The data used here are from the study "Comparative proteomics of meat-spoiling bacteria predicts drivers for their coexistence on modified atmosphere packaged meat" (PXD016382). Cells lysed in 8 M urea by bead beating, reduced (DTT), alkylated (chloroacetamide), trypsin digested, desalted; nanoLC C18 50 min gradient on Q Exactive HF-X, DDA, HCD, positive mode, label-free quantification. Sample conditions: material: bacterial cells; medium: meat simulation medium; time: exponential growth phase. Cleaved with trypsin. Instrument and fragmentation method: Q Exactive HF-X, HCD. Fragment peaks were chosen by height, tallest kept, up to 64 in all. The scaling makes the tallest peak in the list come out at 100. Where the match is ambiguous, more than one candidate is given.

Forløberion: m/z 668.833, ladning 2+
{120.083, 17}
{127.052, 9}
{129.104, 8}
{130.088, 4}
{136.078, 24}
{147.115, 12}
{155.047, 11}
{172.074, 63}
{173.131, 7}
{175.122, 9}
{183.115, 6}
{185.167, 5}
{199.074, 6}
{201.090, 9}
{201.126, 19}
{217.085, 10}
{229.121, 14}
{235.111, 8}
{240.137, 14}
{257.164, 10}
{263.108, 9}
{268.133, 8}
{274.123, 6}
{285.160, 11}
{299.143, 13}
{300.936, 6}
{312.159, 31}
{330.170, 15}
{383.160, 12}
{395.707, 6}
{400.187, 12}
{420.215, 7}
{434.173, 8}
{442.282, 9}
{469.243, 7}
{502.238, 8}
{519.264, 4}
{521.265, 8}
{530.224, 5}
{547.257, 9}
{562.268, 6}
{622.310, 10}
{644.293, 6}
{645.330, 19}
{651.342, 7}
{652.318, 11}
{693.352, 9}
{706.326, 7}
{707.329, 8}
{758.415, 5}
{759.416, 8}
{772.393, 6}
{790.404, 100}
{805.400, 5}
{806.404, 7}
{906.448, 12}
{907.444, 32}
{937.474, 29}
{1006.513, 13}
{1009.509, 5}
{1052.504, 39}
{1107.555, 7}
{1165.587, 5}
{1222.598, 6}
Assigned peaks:
120.08 imm(F)
129.10 y1-H2O
130.09 y1-NH3
147.12 y1
155.05 b2-NH3
172.07 b2
201.13 internal-ID-CO
229.12 internal-ID
235.11 internal-DF-CO
257.16 a3
263.11 internal-DF
268.13 b3-NH3
285.16 b3
383.16 b4-NH3
395.71 y8^2
400.19 b4
420.22 y4
469.24 y9^2
519.26 a5
521.27 y5
547.26 b5
622.31 y6
693.35 y7
772.39 y8-H2O
790.40 y8
937.47 y9
1052.50 y10
1165.59 y11
Proposed peptides: {"GNIDFPATTTGDK": "very strong, 99%"}
Matched intensity: 56%; Bond coverage: 9 of 12; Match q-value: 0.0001; Protein match: LTA synthase family protein (C122C_0978, A0A9Q3SXR4); Location: 444-456; Taxon: Leuconostoc gasicomitatum
Likely co-fragmented peptide: DTLVTVNGEQMK [z=2] - b2 217.09, b3 330.17, y6 706.33, y7 805.40, y8 906.45